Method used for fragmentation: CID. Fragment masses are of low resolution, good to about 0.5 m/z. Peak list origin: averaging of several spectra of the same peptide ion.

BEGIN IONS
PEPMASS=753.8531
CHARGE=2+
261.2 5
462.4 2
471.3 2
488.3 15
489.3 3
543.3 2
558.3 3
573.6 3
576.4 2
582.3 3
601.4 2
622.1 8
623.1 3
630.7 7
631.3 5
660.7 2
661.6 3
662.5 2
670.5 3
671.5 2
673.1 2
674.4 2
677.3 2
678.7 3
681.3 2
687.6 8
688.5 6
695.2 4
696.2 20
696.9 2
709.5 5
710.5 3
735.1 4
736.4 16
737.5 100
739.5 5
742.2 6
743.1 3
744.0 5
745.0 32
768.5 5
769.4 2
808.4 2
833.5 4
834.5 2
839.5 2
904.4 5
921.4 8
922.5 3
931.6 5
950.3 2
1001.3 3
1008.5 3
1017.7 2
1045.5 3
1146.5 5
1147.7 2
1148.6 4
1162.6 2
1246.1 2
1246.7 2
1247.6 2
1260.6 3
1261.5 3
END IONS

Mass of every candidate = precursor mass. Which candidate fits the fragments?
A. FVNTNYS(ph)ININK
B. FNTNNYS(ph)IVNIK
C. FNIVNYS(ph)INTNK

A fits best. Count of matched b and y ions: 14 for A, 3 for B and 3 for C.

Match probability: 99%
Interpreted peaks:
261.2 → y(2)
488.3 → y(4)
489.3 → y(4) 13C
558.3 → b(5)-H2O
601.4 → y(5)
670.5 → y(6)-H3PO4
739.5 → b(6)
745.0 → prec-H2O++
768.5 → y(6)
769.4 → y(6) 13C
808.4 → b(7)-H3PO4
833.5 → y(7)-H3PO4
834.5 → y(7)-H3PO4 13C
921.4 → b(8)-H3PO4
922.5 → b(8)-H3PO4 13C
931.6 → y(7)
1001.3 → b(8)-H2O
1045.5 → y(8)
1146.5 → y(9)
1148.6 → b(10)-H3PO4
1162.6 → y(10)-H3PO4
1260.6 → y(10)